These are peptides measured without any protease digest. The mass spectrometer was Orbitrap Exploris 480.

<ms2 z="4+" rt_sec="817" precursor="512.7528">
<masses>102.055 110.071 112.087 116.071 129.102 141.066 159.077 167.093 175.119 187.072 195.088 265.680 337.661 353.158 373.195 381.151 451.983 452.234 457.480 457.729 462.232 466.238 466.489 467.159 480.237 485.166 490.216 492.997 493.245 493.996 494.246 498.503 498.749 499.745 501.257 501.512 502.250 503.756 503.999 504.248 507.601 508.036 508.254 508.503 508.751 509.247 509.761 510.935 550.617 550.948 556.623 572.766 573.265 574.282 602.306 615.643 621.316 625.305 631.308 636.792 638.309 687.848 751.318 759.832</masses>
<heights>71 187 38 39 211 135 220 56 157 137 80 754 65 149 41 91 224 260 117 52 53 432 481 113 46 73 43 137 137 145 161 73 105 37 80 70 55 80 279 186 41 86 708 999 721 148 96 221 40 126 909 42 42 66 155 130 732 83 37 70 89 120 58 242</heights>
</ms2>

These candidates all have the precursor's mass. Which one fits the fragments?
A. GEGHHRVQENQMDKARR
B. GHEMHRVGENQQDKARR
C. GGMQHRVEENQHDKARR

Option A. The matched b and y ions number 18 for A, 6 for B and 5 for C.

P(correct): 99%
Marked peaks:
  175.12 y1
  265.68 y4^2
  509.76 y8^2
  574.28 y9^2
  638.31 y10^2
  687.85 y11^2
  510.94 y12^3
  556.62 y13^3
  602.31 y14^3
  451.98 y14^4
  621.32 y15^3
  466.24 y15^4
  187.07 b2
  381.15 b4
  337.66 b6^2
  572.77 b10^2
  636.79 b11^2
  759.83 b13^2
  573.27 b15^3
  625.31 b16^3
  501.26 y8-17^2
  751.32 b13-17^2
  159.08 a2
  353.16 a4
  508.25 precursor-18^4
  508.50 precursor-17^4
  167.09 int GH-28
  195.09 int GH
  102.06 E immonium
  110.07 H immonium
  112.09 R-17 immonium
  452.23 y14^4 iso1
  466.49 y15^4 iso1
  508.75 precursor-17^4 iso1